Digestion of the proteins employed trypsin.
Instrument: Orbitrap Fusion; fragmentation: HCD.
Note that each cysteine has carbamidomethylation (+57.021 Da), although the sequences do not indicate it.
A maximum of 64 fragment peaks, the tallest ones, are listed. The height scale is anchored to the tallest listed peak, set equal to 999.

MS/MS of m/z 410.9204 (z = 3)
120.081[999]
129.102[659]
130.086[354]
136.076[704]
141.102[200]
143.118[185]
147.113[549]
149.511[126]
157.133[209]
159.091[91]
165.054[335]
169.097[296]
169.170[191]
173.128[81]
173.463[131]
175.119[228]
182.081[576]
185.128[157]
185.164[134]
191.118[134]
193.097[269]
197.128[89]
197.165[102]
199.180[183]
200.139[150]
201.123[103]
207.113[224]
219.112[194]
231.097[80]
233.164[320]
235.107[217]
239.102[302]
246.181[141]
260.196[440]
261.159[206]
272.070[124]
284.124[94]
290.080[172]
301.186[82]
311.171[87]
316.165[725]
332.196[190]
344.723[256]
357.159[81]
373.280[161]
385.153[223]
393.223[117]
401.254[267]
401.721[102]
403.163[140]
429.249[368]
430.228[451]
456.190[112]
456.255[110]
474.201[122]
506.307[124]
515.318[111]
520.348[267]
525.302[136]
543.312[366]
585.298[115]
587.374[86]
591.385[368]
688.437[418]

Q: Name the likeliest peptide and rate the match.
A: KATELPAFIIK, 99%

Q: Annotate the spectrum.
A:
120.08	imm F
129.10	y1-18
130.09	y1-17
147.11	y1
200.14	b2
260.20	y2
301.19	b3
316.17	internal-PAF
332.20	internal-AFI
344.72	y6^2+
373.28	y3
429.25	internal-LPAF
430.23	b4
515.32	a5
520.35	y4
525.30	b5-18
543.31	b5
591.39	y5
688.44	y6

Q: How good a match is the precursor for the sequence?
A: Error in ppm: +0.8 (calculated m/z 410.9201).

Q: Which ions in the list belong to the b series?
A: b2, b3, b4 and b5.